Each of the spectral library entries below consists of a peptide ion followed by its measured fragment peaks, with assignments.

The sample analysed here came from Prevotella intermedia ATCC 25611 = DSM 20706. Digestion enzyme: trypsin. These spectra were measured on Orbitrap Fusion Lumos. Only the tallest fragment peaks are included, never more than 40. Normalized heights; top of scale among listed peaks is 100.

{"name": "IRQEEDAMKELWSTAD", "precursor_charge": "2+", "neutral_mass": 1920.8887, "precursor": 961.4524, "peakList": [[129.102,22.2],[130.065,8.0],[148.927,9.7],[159.091,45.8,"immonium W"],[173.092,11.0,"TA internal"],[205.081,9.7,"y2"],[253.166,12.5,"b2-17"],[270.193,7.5,"b2"],[300.171,14.5,"LW internal"],[306.129,7.8,"y3"],[357.156,12.5],[527.293,9.9,"b4"],[557.308,7.8,"KELW internal"],[579.240,11.8,"y5"],[606.788,20.3,"b10-18^2"],[615.792,38.1,"b10^2"],[656.334,12.0,"b5"],[658.337,6.8],[672.334,18.3,"b11^2"],[672.837,18.6,"b11^2 M+1"],[743.376,19.7],[751.377,33.4],[765.373,9.4,"b12^2"],[771.363,68.3,"b6"],[808.889,8.8,"b13^2"],[842.400,39.2,"b7"],[859.415,6.7,"b14^2"],[943.437,7.8],[945.445,28.3,"a8"],[952.944,6.7,"precursor-17^2"],[973.440,100.0,"b8"],[990.466,58.9],[1101.535,39.7,"b9"],[1202.579,18.0,"a10"],[1212.571,7.6,"b10-18"],[1230.577,42.8,"b10"],[1315.662,21.8,"a11"],[1343.661,28.8,"b11"],[1502.756,8.5],[1529.736,9.1,"b12"]]}
Estimated confidence: 99%

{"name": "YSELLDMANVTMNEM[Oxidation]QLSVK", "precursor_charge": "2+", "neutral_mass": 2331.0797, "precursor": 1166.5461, "peakList": [[129.102,17.7,"y1-18"],[136.076,38.6,"immonium Y"],[147.113,30.3,"y1"],[178.245,27.6],[217.082,22.5,"SE internal"],[233.092,42.5,"b2-18"],[243.134,25.5,"EL internal"],[251.103,35.0,"b2"],[302.135,21.7],[330.167,70.4,"SEL internal"],[333.213,44.5,"y3"],[342.203,57.5,"LLD internal"],[362.135,96.6,"b3-18"],[380.146,88.4,"b3"],[446.297,30.7,"y4"],[465.235,26.0,"a4"],[493.230,58.5,"b4"],[540.268,18.0],[574.357,22.3,"y5"],[657.395,30.4,"y6-64"],[680.273,22.7],[721.339,24.2,"b6"],[900.479,24.2,"y8-64"],[964.478,41.0,"y8"],[1031.521,32.0,"y9-64"],[1095.520,40.0,"y9"],[1132.568,72.0,"y10-64"],[1136.526,17.4,"b10"],[1196.566,100.0,"y10"],[1231.633,33.9,"y11-64"],[1295.634,33.9,"y11"],[1345.679,47.9,"y12-64"],[1409.677,36.6,"y12"],[1416.716,35.0,"y13-64"],[1480.714,46.8,"y13"],[1547.760,25.3,"y14-64"],[1611.744,20.8,"y14"],[1662.777,36.5,"y15-64"],[1726.784,32.2,"y15"],[1775.859,18.9,"y16-64"]]}
Estimated confidence: 98%

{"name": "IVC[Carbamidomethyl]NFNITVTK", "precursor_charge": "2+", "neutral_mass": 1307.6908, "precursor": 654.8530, "peakList": [[129.102,5.9,"y1-18"],[133.043,25.0,"immonium C(cam)"],[147.113,10.1,"y1"],[185.165,100.0,"a2"],[213.160,30.2,"b2"],[230.059,4.9],[230.150,4.0,"y2-18"],[243.077,9.2],[248.161,27.0,"y2"],[258.055,3.9],[260.107,8.1,"VC[Carbamidomethyl] internal"],[262.119,5.0,"NF internal"],[275.081,17.1,"C[Carbamidomethyl]N internal"],[347.229,10.4,"y3"],[373.191,7.0,"b3"],[376.162,4.2,"NFN internal"],[422.150,8.9,"C[Carbamidomethyl]NF internal"],[448.277,32.9,"y4"],[519.167,4.3],[536.193,10.2,"C[Carbamidomethyl]NFN internal"],[540.266,10.1,"y9-17^2"],[548.777,10.3,"y9^2"],[561.361,11.7,"y5"],[632.250,7.7],[649.277,10.3],[675.404,23.0,"y6"],[732.314,5.0],[733.302,4.7],[814.356,4.7],[822.472,28.1,"y7"],[831.381,6.6],[832.373,4.3],[849.391,4.2],[919.490,4.3,"y8-17"],[936.515,36.8,"y8"],[947.482,4.2],[1079.523,9.5,"y9-17"],[1096.545,81.0,"y9"],[1107.513,4.3],[1195.613,9.7,"y10"]]}
Estimated confidence: 99%

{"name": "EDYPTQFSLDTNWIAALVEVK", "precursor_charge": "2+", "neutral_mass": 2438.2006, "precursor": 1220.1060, "peakList": [[136.076,38.9,"immonium Y"],[171.113,34.6,"PT-28 internal"],[178.249,63.0],[199.108,37.1,"PT internal"],[216.135,26.1],[245.076,39.0,"b2"],[246.182,29.5,"y2"],[251.885,27.8],[276.134,28.1,"QF internal"],[309.156,57.7,"PTQ-18 internal"],[327.167,95.3,"PTQ internal"],[342.204,28.6,"LVE internal"],[357.213,61.6,"y3-18"],[375.223,32.3,"y3"],[401.171,27.6],[408.962,25.5],[465.550,26.3],[474.234,32.2,"PTQF internal"],[474.294,64.5,"y4"],[570.216,37.8],[587.377,81.0,"y5"],[588.232,29.0,"b5-18"],[658.413,54.5,"y6"],[671.064,26.5],[729.452,100.0,"y7"],[769.379,26.9],[842.535,36.0,"y8"],[1137.561,28.9],[1190.539,29.5],[1202.548,33.5],[1211.518,30.2],[1243.703,61.4,"y11"],[1358.725,89.7,"y12"],[1423.389,31.4],[1455.696,47.1],[1496.782,35.3],[1558.847,77.9,"y14"],[1600.603,30.4],[1705.916,48.0,"y15"],[1806.179,26.3]]}
Estimated confidence: 99%